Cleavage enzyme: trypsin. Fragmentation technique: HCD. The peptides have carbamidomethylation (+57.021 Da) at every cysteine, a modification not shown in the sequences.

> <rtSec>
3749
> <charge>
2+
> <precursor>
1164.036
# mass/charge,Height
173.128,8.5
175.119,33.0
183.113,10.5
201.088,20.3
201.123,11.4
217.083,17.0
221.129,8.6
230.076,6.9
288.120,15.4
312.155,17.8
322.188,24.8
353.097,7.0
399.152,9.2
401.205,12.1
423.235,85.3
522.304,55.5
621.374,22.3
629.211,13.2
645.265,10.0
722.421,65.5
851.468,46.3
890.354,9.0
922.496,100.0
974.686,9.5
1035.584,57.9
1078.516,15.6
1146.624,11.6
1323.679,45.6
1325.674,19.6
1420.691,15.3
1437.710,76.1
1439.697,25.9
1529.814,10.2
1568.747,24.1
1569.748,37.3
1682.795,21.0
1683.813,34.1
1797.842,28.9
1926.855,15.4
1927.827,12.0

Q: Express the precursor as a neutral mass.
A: Neutral mass: 2326.057 Da; formula: (m/z − 1.00728) × 2.

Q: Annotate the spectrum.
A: 175.119 is y1 +R; 322.188 is y2 +F; 423.235 is y3 +T; 522.304 is y4 +V; 621.374 is y5 +V; 722.421 is y6 +T; 851.468 is y7 +E; 922.496 is y8 +A; 1035.584 is y9 +L; 1323.679 is y11 +CQ; 1437.710 is y12 +N; 1568.747 is y13 +M; 1682.795 is y14 +N; 1797.842 is y15 +D; 1926.855 is y16 +E; 201.123 is b2 +LS; 401.205 is b4 +EA; 645.265 is b6 +ED; 890.354 is b8 +NM; 1146.624 is y10-NH3; 1420.691 is y12-NH3; 183.113 is b2-H2O; 312.155 is b3-H2O; 173.128 is a2; 201.088 is internal EA; 217.083 is internal SE; 230.076 is internal DN; 288.120 is internal SEA; 1569.748 is y13 isotope

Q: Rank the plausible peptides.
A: LSEAEDNMNCQLAETVVTFR, secure

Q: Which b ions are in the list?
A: b2, b4, b6 and b8.